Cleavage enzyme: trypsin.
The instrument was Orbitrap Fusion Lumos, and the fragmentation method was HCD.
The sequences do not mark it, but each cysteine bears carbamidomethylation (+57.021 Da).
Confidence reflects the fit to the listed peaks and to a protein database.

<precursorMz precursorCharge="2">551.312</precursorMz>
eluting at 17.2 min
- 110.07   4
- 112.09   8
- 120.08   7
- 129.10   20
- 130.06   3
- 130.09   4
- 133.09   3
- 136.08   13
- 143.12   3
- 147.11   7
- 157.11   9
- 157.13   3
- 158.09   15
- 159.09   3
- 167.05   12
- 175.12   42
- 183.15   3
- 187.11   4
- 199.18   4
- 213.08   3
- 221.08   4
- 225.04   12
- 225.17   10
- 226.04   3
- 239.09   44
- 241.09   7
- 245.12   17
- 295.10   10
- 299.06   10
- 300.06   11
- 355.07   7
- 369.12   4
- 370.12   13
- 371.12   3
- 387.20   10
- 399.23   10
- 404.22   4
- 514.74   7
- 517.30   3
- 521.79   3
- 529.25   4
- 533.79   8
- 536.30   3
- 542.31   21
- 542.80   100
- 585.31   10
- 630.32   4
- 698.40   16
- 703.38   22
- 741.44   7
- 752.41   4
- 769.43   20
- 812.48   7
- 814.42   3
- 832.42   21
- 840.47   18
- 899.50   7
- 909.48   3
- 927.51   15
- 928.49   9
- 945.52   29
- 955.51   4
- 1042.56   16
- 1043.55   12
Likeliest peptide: RLEWIAASR
Match confidence: 99%
Mods: none
Elemental formula: C49H80N16O13
Monoisotopic mass: 1100.6091 Da
Explained intensity: 60%
Backbone bonds with an ion: 8 of 8
Precursor neutral mass: 1100.609 Da
Order not fixed by the main ion series: none
Interpreted peaks:
- 110.07   4 (?)
- 112.09   8 (immonium R-NH3)
- 120.08   7 (?)
- 129.10   20 (?)
- 130.06   3 (?)
- 130.09   4 (?)
- 133.09   3 (?)
- 136.08   13 (?)
- 143.12   3 (?)
- 147.11   7 (?)
- 157.11   9 (y1-H2O)
- 157.13   3 (?)
- 158.09   15 (y1-NH3)
- 159.09   3 (immonium W)
- 167.05   12 (?)
- 175.12   42 (y1)
- 183.15   3 (?)
- 187.11   4 (?)
- 199.18   4 (?)
- 213.08   3 (?)
- 221.08   4 (?)
- 225.04   12 (?)
- 225.17   10 (?)
- 226.04   3 (?)
- 239.09   44 (?)
- 241.09   7 (?)
- 245.12   17 (y2-NH3)
- 295.10   10 (?)
- 299.06   10 (?)
- 300.06   11 (?)
- 355.07   7 (?)
- 369.12   4 (?)
- 370.12   13 (?)
- 371.12   3 (?)
- 387.20   10 (y4-NH3)
- 399.23   10 (b3)
- 404.22   4 (y4)
- 514.74   7 (?)
- 517.30   3 (y5)
- 521.79   3 (?)
- 529.25   4 (?)
- 533.79   8 (?)
- 536.30   3 (?)
- 542.31   21 (precursor-H2O++)
- 542.80   100 (precursor-NH3++)
- 585.31   10 (b4)
- 630.32   4 (?)
- 698.40   16 (b5)
- 703.38   22 (y6)
- 741.44   7 (a6)
- 752.41   4 (b6-NH3)
- 769.43   20 (b6)
- 812.48   7 (a7)
- 814.42   3 (y7-H2O)
- 832.42   21 (y7)
- 840.47   18 (b7)
- 899.50   7 (a8)
- 909.48   3 (b8-H2O)
- 927.51   15 (b8)
- 928.49   9 (y8-NH3)
- 945.52   29 (y8)
- 955.51   4 (?)
- 1042.56   16 (?)
- 1043.55   12 (?)